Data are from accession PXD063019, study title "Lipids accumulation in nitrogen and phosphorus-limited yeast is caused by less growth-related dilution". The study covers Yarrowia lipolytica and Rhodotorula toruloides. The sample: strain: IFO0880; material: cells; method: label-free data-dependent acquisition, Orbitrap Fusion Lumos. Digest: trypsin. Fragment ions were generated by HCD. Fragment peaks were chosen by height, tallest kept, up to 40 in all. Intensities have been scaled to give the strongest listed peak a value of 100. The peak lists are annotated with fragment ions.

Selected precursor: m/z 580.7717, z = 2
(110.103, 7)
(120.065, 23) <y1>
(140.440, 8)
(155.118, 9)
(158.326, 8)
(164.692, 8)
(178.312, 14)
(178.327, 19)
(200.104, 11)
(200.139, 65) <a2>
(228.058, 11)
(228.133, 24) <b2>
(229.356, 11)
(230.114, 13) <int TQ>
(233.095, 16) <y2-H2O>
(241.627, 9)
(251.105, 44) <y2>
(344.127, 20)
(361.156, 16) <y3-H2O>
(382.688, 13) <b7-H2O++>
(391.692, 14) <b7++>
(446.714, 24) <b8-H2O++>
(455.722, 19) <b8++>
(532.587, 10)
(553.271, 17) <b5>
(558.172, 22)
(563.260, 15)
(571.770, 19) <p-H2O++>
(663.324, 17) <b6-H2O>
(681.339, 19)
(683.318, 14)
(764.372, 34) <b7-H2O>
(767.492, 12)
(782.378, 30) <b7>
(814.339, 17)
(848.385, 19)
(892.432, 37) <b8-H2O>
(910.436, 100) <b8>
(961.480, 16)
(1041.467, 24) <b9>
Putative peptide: NISHTQTQMT
Probability correct: 99%
PTMs: none
Chemical formula: C46H77N15O18S
Explained intensity: 66%
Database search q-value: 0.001
Neutral mass: 1159.529 Da
Order not fixed by the main ion series: N1-I2, S3-T5, Q6-T7